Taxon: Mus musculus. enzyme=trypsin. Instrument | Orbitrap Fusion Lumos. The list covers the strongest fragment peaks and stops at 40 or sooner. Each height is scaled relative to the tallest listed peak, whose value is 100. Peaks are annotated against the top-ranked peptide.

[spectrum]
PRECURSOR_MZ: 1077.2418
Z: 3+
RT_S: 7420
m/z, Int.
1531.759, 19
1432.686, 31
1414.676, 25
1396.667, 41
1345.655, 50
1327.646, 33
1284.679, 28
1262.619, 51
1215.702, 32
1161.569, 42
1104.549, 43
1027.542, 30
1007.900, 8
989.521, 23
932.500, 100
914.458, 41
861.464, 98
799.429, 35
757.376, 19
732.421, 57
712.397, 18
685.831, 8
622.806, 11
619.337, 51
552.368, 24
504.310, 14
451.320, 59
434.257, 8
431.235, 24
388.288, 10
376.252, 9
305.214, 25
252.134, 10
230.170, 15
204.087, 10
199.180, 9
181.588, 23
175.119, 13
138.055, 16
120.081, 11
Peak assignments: 305.214 cleaved tag, 376.252 b1, 451.320 y1, 504.310 b2, 552.368 y2, 619.337 b3, 712.397 y3, 732.421 b4, 799.429 y4, 861.464 b5, 914.458 y5, 932.500 b6, 989.521 b7, 1027.542 y6, 1104.549 b8, 1161.569 b9, 1262.619 b10, 1284.679 y9, 1345.655 b11-H2O, 1432.686 b12-H2O, 1531.759 b13-H2O
Assignment: (tmtpro)-AQDIEAGDGTTSVVIIAGSLLDSC(cam)TK(tmtpro)
Confidence: 99%
Other contenders: none
Theoretical neutral mass: 3228.7045 Da | Intensity explained: 72% | Observed mass: 3228.704 Da